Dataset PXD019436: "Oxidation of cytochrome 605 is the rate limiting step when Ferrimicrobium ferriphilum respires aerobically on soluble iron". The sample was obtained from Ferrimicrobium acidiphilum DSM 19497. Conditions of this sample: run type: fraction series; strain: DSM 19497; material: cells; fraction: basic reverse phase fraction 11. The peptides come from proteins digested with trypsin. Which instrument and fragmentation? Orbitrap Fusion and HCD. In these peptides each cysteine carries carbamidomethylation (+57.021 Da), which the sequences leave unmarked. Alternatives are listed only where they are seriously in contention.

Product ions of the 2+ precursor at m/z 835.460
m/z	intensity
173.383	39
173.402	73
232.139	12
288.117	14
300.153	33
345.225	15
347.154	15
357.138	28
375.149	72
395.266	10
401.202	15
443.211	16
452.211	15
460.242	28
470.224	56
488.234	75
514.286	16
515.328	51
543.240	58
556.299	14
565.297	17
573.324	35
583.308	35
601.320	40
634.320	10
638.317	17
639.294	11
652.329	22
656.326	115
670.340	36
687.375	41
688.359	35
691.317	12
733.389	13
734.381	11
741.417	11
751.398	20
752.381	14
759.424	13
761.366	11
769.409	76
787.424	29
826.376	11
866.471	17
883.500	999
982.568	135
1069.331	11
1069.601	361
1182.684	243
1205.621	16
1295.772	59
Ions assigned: 232.139 is y2, 345.225 is y3, 515.328 is y5, 687.375 is y7, 883.500 is y9, 982.568 is y10, 1069.601 is y11, 1182.684 is y12, 1295.772 is y13, 741.417 is y15^2, 375.149 is b4, 488.234 is b5, 601.320 is b6, 688.359 is b7, 787.424 is b8, 357.138 is b4-H2O, 470.224 is b5-H2O, 583.308 is b6-H2O, 670.340 is b7-H2O, 769.409 is b8-H2O, 866.471 is b9-H2O, 347.154 is a4, 460.242 is a5, 573.324 is a6, 759.424 is a8, 288.117 is int TGE, 300.153 is int GEI, 401.202 is int TGEI
Best match: STGEILSVPVGDGLLGR
Conf.: confident
Also possible: none close
Formula: C72H124N20O25; Calculated mass: 1668.9046 Da; Bonds covered: 10 of 16; Organism: Ferrimicrobium acidiphilum; Measured neutral mass: 1668.905 Da